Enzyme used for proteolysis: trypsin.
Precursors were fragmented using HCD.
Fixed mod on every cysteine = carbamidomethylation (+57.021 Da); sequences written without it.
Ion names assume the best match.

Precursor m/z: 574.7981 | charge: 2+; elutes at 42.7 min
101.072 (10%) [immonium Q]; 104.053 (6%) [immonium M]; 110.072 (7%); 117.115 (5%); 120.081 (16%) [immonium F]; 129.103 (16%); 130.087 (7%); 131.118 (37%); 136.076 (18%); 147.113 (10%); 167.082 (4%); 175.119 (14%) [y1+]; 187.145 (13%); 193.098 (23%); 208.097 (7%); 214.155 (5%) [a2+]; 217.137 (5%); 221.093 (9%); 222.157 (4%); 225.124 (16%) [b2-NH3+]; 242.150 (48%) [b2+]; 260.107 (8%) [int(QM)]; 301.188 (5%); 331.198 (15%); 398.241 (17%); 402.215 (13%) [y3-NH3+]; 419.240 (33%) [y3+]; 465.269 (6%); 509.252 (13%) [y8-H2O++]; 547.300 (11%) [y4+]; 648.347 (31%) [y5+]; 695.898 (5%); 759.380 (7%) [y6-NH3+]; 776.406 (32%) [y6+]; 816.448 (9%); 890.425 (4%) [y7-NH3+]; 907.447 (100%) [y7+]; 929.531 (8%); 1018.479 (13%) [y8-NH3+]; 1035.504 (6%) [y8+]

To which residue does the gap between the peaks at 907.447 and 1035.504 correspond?
A gap of 128.057 fits glutamine (Q), residue mass 128.059.

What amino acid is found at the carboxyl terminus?
R (arginine).

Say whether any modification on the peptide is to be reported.
Nope.

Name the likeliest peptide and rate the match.
LQMQTQPFR
Chance of being right: 0.99